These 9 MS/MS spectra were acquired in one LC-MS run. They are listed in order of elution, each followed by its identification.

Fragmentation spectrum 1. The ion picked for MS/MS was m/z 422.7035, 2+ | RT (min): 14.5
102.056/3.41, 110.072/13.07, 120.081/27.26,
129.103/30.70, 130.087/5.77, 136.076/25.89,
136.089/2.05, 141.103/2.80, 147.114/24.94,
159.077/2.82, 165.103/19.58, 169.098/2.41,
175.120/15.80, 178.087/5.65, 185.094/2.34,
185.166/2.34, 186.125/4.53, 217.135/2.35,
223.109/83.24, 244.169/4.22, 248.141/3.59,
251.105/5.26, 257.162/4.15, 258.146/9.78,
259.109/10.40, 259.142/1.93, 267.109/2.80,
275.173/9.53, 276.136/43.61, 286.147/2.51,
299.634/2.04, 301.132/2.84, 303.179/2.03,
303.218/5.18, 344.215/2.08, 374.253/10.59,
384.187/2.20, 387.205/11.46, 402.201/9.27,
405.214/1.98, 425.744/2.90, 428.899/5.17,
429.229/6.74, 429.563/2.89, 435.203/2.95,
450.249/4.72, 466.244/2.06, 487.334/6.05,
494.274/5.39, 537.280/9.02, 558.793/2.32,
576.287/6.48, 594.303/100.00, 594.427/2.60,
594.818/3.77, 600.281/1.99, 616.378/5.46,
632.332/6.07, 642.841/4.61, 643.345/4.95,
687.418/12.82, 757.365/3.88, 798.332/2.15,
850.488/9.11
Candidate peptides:
  SYGSFQR (firm)
PTMs: none
Theoretical neutral mass: 843.3875 Da
Mass error: +5.8 ppm
Matched intensity: 52%
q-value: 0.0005
Neutral mass: 843.392 Da
Peak annotations:
102.056/3.41 none, 110.072/13.07 none, 120.081/27.26 immonium F,
129.103/30.70 none, 130.087/5.77 none, 136.076/25.89 immonium Y,
136.089/2.05 none, 141.103/2.80 none, 147.114/24.94 none,
159.077/2.82 none, 165.103/19.58 none, 169.098/2.41 none,
175.120/15.80 y1, 178.087/5.65 none, 185.094/2.34 none,
185.166/2.34 none, 186.125/4.53 none, 217.135/2.35 none,
223.109/83.24 a2, 244.169/4.22 none, 248.141/3.59 int. FQ-CO,
251.105/5.26 b2, 257.162/4.15 none, 258.146/9.78 none,
259.109/10.40 none, 259.142/1.93 none, 267.109/2.80 none,
275.173/9.53 none, 276.136/43.61 int. FQ, 286.147/2.51 none,
299.634/2.04 none, 301.132/2.84 none, 303.179/2.03 y2,
303.218/5.18 none, 344.215/2.08 none, 374.253/10.59 none,
384.187/2.20 none, 387.205/11.46 none, 402.201/9.27 none,
405.214/1.98 none, 425.744/2.90 none, 428.899/5.17 none,
429.229/6.74 none, 429.563/2.89 none, 435.203/2.95 none,
450.249/4.72 y3, 466.244/2.06 none, 487.334/6.05 none,
494.274/5.39 none, 537.280/9.02 y4, 558.793/2.32 none,
576.287/6.48 y5-H2O, 594.303/100.00 y5, 594.427/2.60 none,
594.818/3.77 none, 600.281/1.99 none, 616.378/5.46 none,
632.332/6.07 none, 642.841/4.61 none, 643.345/4.95 none,
687.418/12.82 none, 757.365/3.88 y6, 798.332/2.15 none,
850.488/9.11 none
Probably mixed in: TGKDPAEHYAELAKR (4+, m/z 422.22): b2 159.077, y2 303.218, y3 374.253, b4 402.201, y4 487.334, y5 616.378, y6 687.418, y7 850.488

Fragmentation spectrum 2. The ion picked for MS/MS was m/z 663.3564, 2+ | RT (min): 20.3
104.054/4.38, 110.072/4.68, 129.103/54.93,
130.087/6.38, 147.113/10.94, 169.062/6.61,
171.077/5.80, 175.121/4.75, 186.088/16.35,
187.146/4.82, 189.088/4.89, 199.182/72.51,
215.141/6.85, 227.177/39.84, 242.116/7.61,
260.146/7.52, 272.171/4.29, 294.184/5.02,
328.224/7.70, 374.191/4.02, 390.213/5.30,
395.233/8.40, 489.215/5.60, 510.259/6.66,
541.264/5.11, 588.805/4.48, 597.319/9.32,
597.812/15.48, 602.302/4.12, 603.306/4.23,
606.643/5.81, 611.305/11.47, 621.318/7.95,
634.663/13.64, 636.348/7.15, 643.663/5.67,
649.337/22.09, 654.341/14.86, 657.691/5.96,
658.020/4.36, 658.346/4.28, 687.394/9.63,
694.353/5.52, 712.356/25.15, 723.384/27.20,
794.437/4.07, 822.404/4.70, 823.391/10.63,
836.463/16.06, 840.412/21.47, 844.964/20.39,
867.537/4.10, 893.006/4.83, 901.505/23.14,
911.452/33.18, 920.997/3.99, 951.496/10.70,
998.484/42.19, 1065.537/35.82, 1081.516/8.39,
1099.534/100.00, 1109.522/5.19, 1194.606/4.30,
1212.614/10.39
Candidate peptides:
  ILTSAQTTDTFK (firm)
PTMs: none
Theoretical neutral mass: 1324.6874 Da
Mass error: +8.1 ppm
Matched intensity: 62%
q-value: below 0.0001
Neutral mass: 1324.698 Da
Peak annotations:
104.054/4.38 none, 110.072/4.68 none, 129.103/54.93 y1-H2O,
130.087/6.38 y1-NH3, 147.113/10.94 y1, 169.062/6.61 none,
171.077/5.80 int. TS-H2O, 175.121/4.75 none, 186.088/16.35 none,
187.146/4.82 int. LT-CO, 189.088/4.89 int. TS, 199.182/72.51 a2,
215.141/6.85 int. LT, 227.177/39.84 b2, 242.116/7.61 none,
260.146/7.52 none, 272.171/4.29 none, 294.184/5.02 y2,
328.224/7.70 b3, 374.191/4.02 none, 390.213/5.30 none,
395.233/8.40 y3, 489.215/5.60 none, 510.259/6.66 y4,
541.264/5.11 y10-H2O++, 588.805/4.48 none, 597.319/9.32 none,
597.812/15.48 y11-H2O++, 602.302/4.12 none, 603.306/4.23 none,
606.643/5.81 none, 611.305/11.47 y5, 621.318/7.95 none,
634.663/13.64 none, 636.348/7.15 none, 643.663/5.67 none,
649.337/22.09 none, 654.341/14.86 precursor-H2O++, 657.691/5.96 none,
658.020/4.36 none, 658.346/4.28 none, 687.394/9.63 none,
694.353/5.52 y6-H2O, 712.356/25.15 y6, 723.384/27.20 none,
794.437/4.07 none, 822.404/4.70 y7-H2O, 823.391/10.63 y7-NH3,
836.463/16.06 none, 840.412/21.47 y7, 844.964/20.39 none,
867.537/4.10 none, 893.006/4.83 none, 901.505/23.14 none,
911.452/33.18 y8, 920.997/3.99 none, 951.496/10.70 none,
998.484/42.19 y9, 1065.537/35.82 none, 1081.516/8.39 y10-H2O,
1099.534/100.00 y10, 1109.522/5.19 none, 1194.606/4.30 y11-H2O,
1212.614/10.39 y11

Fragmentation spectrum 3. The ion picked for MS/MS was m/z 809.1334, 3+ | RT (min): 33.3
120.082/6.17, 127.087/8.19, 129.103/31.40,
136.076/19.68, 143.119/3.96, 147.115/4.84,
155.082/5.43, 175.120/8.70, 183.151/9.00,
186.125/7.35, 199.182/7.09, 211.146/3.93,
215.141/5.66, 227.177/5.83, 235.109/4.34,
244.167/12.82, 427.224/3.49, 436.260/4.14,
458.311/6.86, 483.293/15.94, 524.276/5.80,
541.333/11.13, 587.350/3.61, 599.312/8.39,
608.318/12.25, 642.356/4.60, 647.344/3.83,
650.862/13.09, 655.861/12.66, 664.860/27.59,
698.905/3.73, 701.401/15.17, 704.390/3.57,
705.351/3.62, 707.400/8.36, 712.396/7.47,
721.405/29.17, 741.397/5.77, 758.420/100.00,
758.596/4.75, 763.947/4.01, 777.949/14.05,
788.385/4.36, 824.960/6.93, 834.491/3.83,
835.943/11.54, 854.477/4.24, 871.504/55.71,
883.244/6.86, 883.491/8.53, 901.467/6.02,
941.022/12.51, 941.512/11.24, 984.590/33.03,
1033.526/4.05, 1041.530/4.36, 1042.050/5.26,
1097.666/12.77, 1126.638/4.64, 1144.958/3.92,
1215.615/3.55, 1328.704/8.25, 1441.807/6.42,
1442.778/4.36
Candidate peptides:
  GKELLKSEGGDTLLLLGNEAIVR (firm)
PTMs: none
Theoretical neutral mass: 2424.3588 Da
Mass error: +8.1 ppm
Matched intensity: 60%
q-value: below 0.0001
Neutral mass: 2424.378 Da
Peak annotations:
120.082/6.17 none, 127.087/8.19 none, 129.103/31.40 none,
136.076/19.68 none, 143.119/3.96 none, 147.115/4.84 none,
155.082/5.43 none, 175.120/8.70 y1, 183.151/9.00 none,
186.125/7.35 b2, 199.182/7.09 int. LL-CO, 211.146/3.93 none,
215.141/5.66 int. TL, 227.177/5.83 int. LL, 235.109/4.34 none,
244.167/12.82 none, 427.224/3.49 none, 436.260/4.14 y8++,
458.311/6.86 y4, 483.293/15.94 none, 524.276/5.80 none,
541.333/11.13 b5, 587.350/3.61 y5, 599.312/8.39 b12-H2O++,
608.318/12.25 b12++, 642.356/4.60 none, 647.344/3.83 none,
650.862/13.09 none, 655.861/12.66 b13-H2O++, 664.860/27.59 b13++,
698.905/3.73 none, 701.401/15.17 y6, 704.390/3.57 none,
705.351/3.62 none, 707.400/8.36 none, 712.396/7.47 b14-H2O++,
721.405/29.17 b14++, 741.397/5.77 y7-NH3, 758.420/100.00 y7,
758.596/4.75 none, 763.947/4.01 none, 777.949/14.05 b15++,
788.385/4.36 none, 824.960/6.93 none, 834.491/3.83 b16++,
835.943/11.54 none, 854.477/4.24 y8-NH3, 871.504/55.71 y8,
883.244/6.86 none, 883.491/8.53 none, 901.467/6.02 none,
941.022/12.51 none, 941.512/11.24 none, 984.590/33.03 y9,
1033.526/4.05 none, 1041.530/4.36 none, 1042.050/5.26 none,
1097.666/12.77 y10, 1126.638/4.64 none, 1144.958/3.92 none,
1215.615/3.55 b12, 1328.704/8.25 b13, 1441.807/6.42 b14,
1442.778/4.36 none

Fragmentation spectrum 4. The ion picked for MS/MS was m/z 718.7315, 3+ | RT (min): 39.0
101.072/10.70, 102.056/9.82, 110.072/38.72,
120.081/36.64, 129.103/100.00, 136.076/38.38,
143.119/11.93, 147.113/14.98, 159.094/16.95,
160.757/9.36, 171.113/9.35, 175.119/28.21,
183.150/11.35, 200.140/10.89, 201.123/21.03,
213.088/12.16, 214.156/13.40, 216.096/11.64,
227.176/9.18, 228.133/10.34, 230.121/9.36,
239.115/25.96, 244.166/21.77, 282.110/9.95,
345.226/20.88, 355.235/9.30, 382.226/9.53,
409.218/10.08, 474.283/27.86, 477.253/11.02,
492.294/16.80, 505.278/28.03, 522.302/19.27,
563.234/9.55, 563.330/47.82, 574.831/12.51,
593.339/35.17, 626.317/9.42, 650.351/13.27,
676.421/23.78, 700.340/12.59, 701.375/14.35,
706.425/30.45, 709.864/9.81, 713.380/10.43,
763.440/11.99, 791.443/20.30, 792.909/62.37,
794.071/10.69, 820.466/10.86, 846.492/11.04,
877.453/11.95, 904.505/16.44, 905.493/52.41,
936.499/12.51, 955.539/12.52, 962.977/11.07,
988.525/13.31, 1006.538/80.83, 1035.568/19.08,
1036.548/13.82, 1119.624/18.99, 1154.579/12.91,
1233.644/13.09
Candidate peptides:
  HTAVLALGGTNLTNDIAFGLR (firm)
PTMs: none
Theoretical neutral mass: 2153.1593 Da
Mass error: +6.2 ppm
Matched intensity: 53%
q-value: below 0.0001
Neutral mass: 2153.173 Da
Peak annotations:
101.072/10.70 none, 102.056/9.82 none, 110.072/38.72 immonium H,
120.081/36.64 immonium F, 129.103/100.00 none, 136.076/38.38 none,
143.119/11.93 int. AV-CO, 147.113/14.98 none, 159.094/16.95 none,
160.757/9.36 none, 171.113/9.35 int. AV, 175.119/28.21 y1,
183.150/11.35 none, 200.140/10.89 int. NL-CO, 201.123/21.03 none,
213.088/12.16 none, 214.156/13.40 none, 216.096/11.64 int. TN,
227.176/9.18 none, 228.133/10.34 int. NL, 230.121/9.36 none,
239.115/25.96 b2, 244.166/21.77 none, 282.110/9.95 none,
345.226/20.88 y3, 355.235/9.30 int. AVLA, 382.226/9.53 b8++,
409.218/10.08 b4, 474.283/27.86 y4-H2O, 477.253/11.02 none,
492.294/16.80 y4, 505.278/28.03 none, 522.302/19.27 b5,
563.234/9.55 none, 563.330/47.82 y5, 574.831/12.51 b12++,
593.339/35.17 b6, 626.317/9.42 none, 650.351/13.27 none,
676.421/23.78 y6, 700.340/12.59 none, 701.375/14.35 none,
706.425/30.45 b7, 709.864/9.81 none, 713.380/10.43 none,
763.440/11.99 b8, 791.443/20.30 y7, 792.909/62.37 none,
794.071/10.69 none, 820.466/10.86 b9, 846.492/11.04 none,
877.453/11.95 none, 904.505/16.44 none, 905.493/52.41 y8,
936.499/12.51 none, 955.539/12.52 none, 962.977/11.07 none,
988.525/13.31 y9-H2O, 1006.538/80.83 y9, 1035.568/19.08 b11,
1036.548/13.82 none, 1119.624/18.99 y10, 1154.579/12.91 none,
1233.644/13.09 y11

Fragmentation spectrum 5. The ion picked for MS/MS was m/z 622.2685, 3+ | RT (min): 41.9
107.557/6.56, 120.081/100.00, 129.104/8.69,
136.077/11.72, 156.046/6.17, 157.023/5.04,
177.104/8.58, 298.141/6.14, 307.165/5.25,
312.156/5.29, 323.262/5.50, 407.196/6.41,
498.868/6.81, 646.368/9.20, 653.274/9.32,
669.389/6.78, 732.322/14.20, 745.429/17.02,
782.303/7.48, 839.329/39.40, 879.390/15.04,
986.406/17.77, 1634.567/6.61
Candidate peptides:
  VYDPAEGFFGEMDMEK (good)
PTMs: none
Theoretical neutral mass: 1863.7695 Da
Mass error: +7.6 ppm
Matched intensity: 73%
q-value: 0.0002
Neutral mass: 1863.784 Da
Peak annotations:
107.557/6.56 none, 120.081/100.00 immonium F, 129.104/8.69 y1-H2O,
136.077/11.72 immonium Y, 156.046/6.17 none, 157.023/5.04 none,
177.104/8.58 none, 298.141/6.14 int. PAE, 307.165/5.25 none,
312.156/5.29 none, 323.262/5.50 none, 407.196/6.41 y3,
498.868/6.81 none, 646.368/9.20 none, 653.274/9.32 y5,
669.389/6.78 none, 732.322/14.20 b7, 745.429/17.02 none,
782.303/7.48 y6, 839.329/39.40 y7, 879.390/15.04 b8,
986.406/17.77 y8, 1634.567/6.61 none

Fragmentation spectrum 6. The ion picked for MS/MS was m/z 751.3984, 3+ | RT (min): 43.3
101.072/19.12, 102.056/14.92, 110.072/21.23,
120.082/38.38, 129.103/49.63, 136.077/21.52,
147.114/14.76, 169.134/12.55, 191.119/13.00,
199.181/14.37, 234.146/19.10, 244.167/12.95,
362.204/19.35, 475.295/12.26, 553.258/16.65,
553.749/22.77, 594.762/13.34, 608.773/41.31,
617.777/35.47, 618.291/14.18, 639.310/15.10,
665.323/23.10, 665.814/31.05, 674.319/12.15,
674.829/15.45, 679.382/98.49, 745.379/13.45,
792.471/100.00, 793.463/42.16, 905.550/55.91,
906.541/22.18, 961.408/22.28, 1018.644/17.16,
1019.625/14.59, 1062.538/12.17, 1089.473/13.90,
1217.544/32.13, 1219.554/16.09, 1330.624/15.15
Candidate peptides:
  QADGAPHTAEAGQLILGFLGASK (good)
PTMs: none
Theoretical neutral mass: 2251.1597 Da
Mass error: +6.1 ppm
Matched intensity: 74%
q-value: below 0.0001
Neutral mass: 2251.173 Da
Peak annotations:
101.072/19.12 a1, 102.056/14.92 immonium E, 110.072/21.23 immonium H,
120.082/38.38 immonium F, 129.103/49.63 y1-H2O, 136.077/21.52 none,
147.114/14.76 y1, 169.134/12.55 none, 191.119/13.00 none,
199.181/14.37 none, 234.146/19.10 y2, 244.167/12.95 none,
362.204/19.35 y4, 475.295/12.26 y5, 553.258/16.65 none,
553.749/22.77 b12++, 594.762/13.34 none, 608.773/41.31 b13-H2O++,
617.777/35.47 b13++, 618.291/14.18 none, 639.310/15.10 none,
665.323/23.10 b14-H2O++, 665.814/31.05 b14-NH3++, 674.319/12.15 b14++,
674.829/15.45 none, 679.382/98.49 y7, 745.379/13.45 precursor-H2O+++,
792.471/100.00 y8, 793.463/42.16 none, 905.550/55.91 y9,
906.541/22.18 none, 961.408/22.28 b10-NH3, 1018.644/17.16 y10,
1019.625/14.59 none, 1062.538/12.17 none, 1089.473/13.90 b12-NH3,
1217.544/32.13 b13-NH3, 1219.554/16.09 none, 1330.624/15.15 b14-NH3

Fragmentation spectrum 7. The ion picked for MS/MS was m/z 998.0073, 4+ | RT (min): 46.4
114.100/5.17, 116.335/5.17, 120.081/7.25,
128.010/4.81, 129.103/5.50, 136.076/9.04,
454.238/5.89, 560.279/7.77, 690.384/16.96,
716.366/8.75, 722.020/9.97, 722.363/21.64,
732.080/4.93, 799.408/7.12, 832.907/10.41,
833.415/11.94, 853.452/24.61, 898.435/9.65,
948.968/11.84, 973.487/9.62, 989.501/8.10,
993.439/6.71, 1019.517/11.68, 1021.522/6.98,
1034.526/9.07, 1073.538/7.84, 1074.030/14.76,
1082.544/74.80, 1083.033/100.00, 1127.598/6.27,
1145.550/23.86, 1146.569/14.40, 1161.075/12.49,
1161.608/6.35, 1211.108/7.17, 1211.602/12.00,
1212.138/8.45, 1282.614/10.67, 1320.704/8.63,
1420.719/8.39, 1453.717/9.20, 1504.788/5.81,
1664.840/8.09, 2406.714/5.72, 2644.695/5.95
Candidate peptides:
  KYDAVLYPSFLDGVTGVPGLTMPDGLHPTAAGVDEMVR (good)
PTMs: none
Theoretical neutral mass: 3987.9751 Da
Mass error: +6.3 ppm
Matched intensity: 48%
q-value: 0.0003
Neutral mass: 3988.000 Da
Peak annotations:
114.100/5.17 none, 116.335/5.17 none, 120.081/7.25 immonium F,
128.010/4.81 none, 129.103/5.50 none, 136.076/9.04 immonium Y,
454.238/5.89 none, 560.279/7.77 b5-NH3, 690.384/16.96 b6,
716.366/8.75 none, 722.020/9.97 y21+++, 722.363/21.64 none,
732.080/4.93 none, 799.408/7.12 none, 832.907/10.41 y16++,
833.415/11.94 y16++ iso1, 853.452/24.61 b7, 898.435/9.65 y17++,
948.968/11.84 y18++, 973.487/9.62 none, 989.501/8.10 none,
993.439/6.71 none, 1019.517/11.68 b9-H2O, 1021.522/6.98 none,
1034.526/9.07 none, 1073.538/7.84 y21-H2O++, 1074.030/14.76 y21-NH3++,
1082.544/74.80 y21++, 1083.033/100.00 none, 1127.598/6.27 none,
1145.550/23.86 y11, 1146.569/14.40 none, 1161.075/12.49 none,
1161.608/6.35 none, 1211.108/7.17 y24++, 1211.602/12.00 b23++,
1212.138/8.45 none, 1282.614/10.67 y12, 1320.704/8.63 none,
1420.719/8.39 none, 1453.717/9.20 none, 1504.788/5.81 none,
1664.840/8.09 none, 2406.714/5.72 none, 2644.695/5.95 none

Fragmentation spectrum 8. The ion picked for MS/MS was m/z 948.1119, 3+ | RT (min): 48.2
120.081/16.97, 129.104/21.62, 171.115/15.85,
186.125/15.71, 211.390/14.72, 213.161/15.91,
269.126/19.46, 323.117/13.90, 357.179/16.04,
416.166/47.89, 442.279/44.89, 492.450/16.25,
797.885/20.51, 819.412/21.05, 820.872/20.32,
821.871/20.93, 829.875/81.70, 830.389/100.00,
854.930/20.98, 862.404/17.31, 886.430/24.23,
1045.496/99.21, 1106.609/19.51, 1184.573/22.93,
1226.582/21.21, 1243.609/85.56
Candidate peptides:
  GLADSEFFGFLPGNM[Oxidation]PTPEDFDAPVR (good)
PTMs: oxidation on M15
Theoretical neutral mass: 2841.2956 Da
Mass error: +6.4 ppm
Matched intensity: 69%
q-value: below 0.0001
Neutral mass: 2841.314 Da
Peak annotations:
120.081/16.97 immonium F, 129.104/21.62 none, 171.115/15.85 b2,
186.125/15.71 y3++, 211.390/14.72 none, 213.161/15.91 none,
269.126/19.46 int. PGN, 323.117/13.90 none, 357.179/16.04 b4,
416.166/47.89 int. PGNM[Oxidation], 442.279/44.89 y4, 492.450/16.25 none,
797.885/20.51 y15-CH4SO++, 819.412/21.05 y7, 820.872/20.32 y15-H2O++,
821.871/20.93 none, 829.875/81.70 y15++, 830.389/100.00 none,
854.930/20.98 none, 862.404/17.31 none, 886.430/24.23 y16++,
1045.496/99.21 y9, 1106.609/19.51 none, 1184.573/22.93 b11,
1226.582/21.21 y11-NH3, 1243.609/85.56 y11

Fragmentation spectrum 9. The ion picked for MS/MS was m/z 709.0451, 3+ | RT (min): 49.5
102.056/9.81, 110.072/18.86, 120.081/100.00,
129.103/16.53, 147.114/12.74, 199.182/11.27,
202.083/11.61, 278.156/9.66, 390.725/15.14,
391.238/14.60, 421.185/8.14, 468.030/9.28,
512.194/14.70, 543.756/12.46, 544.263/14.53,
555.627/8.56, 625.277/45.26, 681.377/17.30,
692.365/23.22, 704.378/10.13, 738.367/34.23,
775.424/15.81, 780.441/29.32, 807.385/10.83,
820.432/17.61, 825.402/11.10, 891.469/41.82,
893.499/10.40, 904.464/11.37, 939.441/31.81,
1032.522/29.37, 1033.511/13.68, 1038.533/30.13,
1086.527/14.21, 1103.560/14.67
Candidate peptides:
  ARDPGLAVIEAGAEAMDVLAR (good)
PTMs: none
Theoretical neutral mass: 2124.0997 Da
Mass error: +6.5 ppm
Matched intensity: 25%
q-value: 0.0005
Neutral mass: 2124.113 Da
Peak annotations:
102.056/9.81 immonium E, 110.072/18.86 none, 120.081/100.00 none,
129.103/16.53 none, 147.114/12.74 none, 199.182/11.27 none,
202.083/11.61 none, 278.156/9.66 none, 390.725/15.14 b8++,
391.238/14.60 none, 421.185/8.14 none, 468.030/9.28 none,
512.194/14.70 none, 543.756/12.46 none, 544.263/14.53 none,
555.627/8.56 none, 625.277/45.26 none, 681.377/17.30 b7,
692.365/23.22 none, 704.378/10.13 y6, 738.367/34.23 none,
775.424/15.81 y7, 780.441/29.32 b8, 807.385/10.83 none,
820.432/17.61 none, 825.402/11.10 b17-H2O++, 891.469/41.82 none,
893.499/10.40 none, 904.464/11.37 y8, 939.441/31.81 none,
1032.522/29.37 y10, 1033.511/13.68 none, 1038.533/30.13 none,
1086.527/14.21 y11-NH3, 1103.560/14.67 y11
Probably mixed in: HQDMLLSNFFAQTEALMK (3+, m/z 708.69): y1 147.114, y2 278.156, y3 391.238, b4 512.194, b5 625.277, y6 692.365, b6 738.367, y7 820.432, y8 891.469, b8 939.441, y9 1038.533

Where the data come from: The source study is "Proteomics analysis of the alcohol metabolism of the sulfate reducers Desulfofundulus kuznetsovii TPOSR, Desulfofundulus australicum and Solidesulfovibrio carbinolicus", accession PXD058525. Experimental condition: material: cells; genotype: wild type; treatment: electron donor: methanol; dose: 20 mM; medium: sulfate basal medium with cobalt and vitamin B12; time: mid-exponential phase. enzyme=trypsin. Instrument and fragmentation method: Orbitrap Exploris 480, HCD.